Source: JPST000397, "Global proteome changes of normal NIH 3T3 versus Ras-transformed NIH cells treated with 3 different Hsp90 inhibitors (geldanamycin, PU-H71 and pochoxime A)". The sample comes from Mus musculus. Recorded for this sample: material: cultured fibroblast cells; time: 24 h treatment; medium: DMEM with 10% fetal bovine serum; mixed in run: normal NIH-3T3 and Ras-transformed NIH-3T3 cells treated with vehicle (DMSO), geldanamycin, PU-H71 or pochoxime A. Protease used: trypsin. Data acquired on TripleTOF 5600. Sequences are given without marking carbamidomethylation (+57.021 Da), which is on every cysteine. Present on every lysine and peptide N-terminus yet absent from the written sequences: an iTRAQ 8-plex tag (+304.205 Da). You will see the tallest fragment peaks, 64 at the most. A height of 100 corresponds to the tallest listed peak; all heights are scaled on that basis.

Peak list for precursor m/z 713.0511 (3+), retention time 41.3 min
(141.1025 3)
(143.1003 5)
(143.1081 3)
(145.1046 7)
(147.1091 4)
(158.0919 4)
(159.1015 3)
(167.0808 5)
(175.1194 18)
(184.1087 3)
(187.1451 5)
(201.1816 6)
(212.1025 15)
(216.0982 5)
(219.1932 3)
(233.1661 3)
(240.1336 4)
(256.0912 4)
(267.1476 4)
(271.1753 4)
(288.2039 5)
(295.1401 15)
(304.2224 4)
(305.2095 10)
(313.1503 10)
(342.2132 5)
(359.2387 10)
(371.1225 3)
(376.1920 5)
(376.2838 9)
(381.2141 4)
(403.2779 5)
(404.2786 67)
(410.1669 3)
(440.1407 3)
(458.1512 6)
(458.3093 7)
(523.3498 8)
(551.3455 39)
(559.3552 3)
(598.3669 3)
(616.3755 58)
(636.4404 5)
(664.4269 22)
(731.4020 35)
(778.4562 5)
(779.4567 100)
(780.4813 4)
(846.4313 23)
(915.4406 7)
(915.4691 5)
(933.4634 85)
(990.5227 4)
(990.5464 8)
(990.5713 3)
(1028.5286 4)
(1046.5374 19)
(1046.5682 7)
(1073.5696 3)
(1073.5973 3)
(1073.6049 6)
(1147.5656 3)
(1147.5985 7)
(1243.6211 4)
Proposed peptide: VFLDPNTLSDDGTVALR
Estimated probability: 99%
Formula: C87[13C]7H153N24[15N]O31
Error: -2.6 ppm
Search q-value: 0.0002
Taxon: Mus musculus
Neutral mass: 2136.131 Da
Fragment ions:
779.4567,b4
933.4634,y9
404.2786,b1
616.3755,y6
551.3455,b2
731.4020,y7
846.4313,y8
664.4269,b3
1046.5374,y10
175.1194,y1
295.1401,int(PNT-H2O)
212.1025,int(PN)
359.2387,y3
313.1503,int(PNT)
305.2095,whole tag
376.2838,a1
523.3498,a2
990.5464,b6
458.3093,y4
1147.5985,y11
915.4406,y9-H2O
342.2132,y3-NH3
636.4404,a3
216.0982,int(NT)
288.2039,y2
271.1753,y2-NH3
158.0919,y1-NH3
1028.5286,y10-H2O
1243.6211,y12-H2O
559.3552,y5
184.1087,int(PN-CO)
598.3669,y6-H2O
1073.5973,b7-H2O